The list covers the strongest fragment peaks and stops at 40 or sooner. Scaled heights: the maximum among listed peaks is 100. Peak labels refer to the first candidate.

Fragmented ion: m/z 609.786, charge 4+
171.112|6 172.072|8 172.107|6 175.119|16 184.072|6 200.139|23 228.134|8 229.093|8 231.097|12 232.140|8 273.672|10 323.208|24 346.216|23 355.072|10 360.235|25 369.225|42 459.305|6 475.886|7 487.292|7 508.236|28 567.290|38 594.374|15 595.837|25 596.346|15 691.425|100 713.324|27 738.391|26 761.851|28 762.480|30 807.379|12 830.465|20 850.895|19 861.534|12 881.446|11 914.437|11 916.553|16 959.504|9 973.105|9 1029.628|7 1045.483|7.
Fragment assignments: 713.324: y14^2+, 475.886: y14^3+, 761.851: y15^2+, 508.236: y15^3+, 914.437: b7
Peptide: WEQKENVPPGPEACSVHQEGSK 0.60
Measured neutral mass: 2435.115 Da
Probable co-eluting peptide: KVASTLTEEGGGGGGGGGTVAPPKPPR (4+), giving 175.119: y1, 369.225: y3, 594.374: y5, 691.425: y6, 830.465: b8, 861.534: y8, 959.504: b9

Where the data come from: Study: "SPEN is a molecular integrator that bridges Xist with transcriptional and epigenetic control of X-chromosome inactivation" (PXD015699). Source organism: Mus musculus. The sample: material: nuclear extract; extract: GFP-trap immunoprecipitate. The peptides come from proteins digested with trypsin. Instrument: Q Exactive HF-X; fragmentation: HCD.